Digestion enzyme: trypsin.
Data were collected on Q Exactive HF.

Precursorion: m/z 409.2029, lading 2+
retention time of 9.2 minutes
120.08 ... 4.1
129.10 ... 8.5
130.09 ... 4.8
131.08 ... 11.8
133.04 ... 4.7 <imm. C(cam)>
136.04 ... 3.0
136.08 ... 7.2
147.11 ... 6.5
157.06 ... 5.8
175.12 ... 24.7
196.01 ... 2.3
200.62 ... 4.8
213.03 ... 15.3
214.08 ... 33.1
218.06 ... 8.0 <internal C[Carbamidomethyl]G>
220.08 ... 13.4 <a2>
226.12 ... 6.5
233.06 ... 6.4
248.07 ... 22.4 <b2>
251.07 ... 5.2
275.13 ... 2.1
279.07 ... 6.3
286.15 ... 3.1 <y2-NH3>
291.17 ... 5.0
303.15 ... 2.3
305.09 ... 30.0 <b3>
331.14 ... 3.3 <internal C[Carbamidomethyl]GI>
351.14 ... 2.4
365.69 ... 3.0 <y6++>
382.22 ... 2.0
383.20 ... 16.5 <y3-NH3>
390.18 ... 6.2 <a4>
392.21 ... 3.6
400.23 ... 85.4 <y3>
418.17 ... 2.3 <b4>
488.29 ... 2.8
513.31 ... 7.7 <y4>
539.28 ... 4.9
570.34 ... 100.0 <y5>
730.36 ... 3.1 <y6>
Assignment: SC[Carbamidomethyl]GIPNR[Methyl]
Assignment confidence: 65%
Close rivals: other (prob. 35%)
Neutral mass: 816.391 Da